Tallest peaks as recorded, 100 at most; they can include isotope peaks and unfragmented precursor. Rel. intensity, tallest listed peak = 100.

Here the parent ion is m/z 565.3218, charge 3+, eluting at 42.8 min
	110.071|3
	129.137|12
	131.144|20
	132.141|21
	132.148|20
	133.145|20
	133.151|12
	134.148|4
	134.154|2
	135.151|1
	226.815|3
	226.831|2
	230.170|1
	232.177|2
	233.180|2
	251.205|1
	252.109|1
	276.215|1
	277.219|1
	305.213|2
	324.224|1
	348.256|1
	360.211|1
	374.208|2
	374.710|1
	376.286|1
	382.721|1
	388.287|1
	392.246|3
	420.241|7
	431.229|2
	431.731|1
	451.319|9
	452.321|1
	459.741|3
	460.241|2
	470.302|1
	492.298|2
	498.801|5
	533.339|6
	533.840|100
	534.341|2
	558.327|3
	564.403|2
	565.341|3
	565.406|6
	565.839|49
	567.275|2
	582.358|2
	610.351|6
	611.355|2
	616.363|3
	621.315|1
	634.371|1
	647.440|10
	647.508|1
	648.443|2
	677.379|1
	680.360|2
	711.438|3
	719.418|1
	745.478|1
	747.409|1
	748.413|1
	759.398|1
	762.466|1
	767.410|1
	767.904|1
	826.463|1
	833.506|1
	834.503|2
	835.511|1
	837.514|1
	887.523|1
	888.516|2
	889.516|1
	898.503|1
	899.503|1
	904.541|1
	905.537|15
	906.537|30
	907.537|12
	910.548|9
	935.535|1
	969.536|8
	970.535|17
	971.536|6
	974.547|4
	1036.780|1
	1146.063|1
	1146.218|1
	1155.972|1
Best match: [TMTpro]-TGFHNGEPVK[TMTpro] [90%]
Mods: a TMTpro tag on the N-terminus and a TMTpro tag on K10; Error: -0.5 ppm; Matched intensity: 33%; Bonds covered: 6 of 9; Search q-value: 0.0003
Fragment matches: 132.141: reporter; 131.144: reporter; 133.145: reporter; 132.148: reporter; 129.137: reporter; 133.151: reporter; 647.440: y3; 451.319: y1; 610.351: b3; 134.148: reporter; 110.071: immonium H; 459.741: b6²⁺; 648.443: y3 iso1; 305.213: intact tag; 582.358: a3; 460.241: b6²⁺ iso1; 374.208: b4²⁺; 431.229: b5²⁺; 611.355: b3 iso1; 134.154: reporter; 135.151: reporter; 324.224: y3²⁺; 452.321: y1 iso1; 431.731: b5²⁺ iso1; 374.710: b4²⁺ iso1; 747.409: b4; 833.506: y5; 748.413: b4 iso1; 719.418: a4

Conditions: Protease: trypsin. Measurements were performed with Orbitrap Fusion Lumos as the instrument.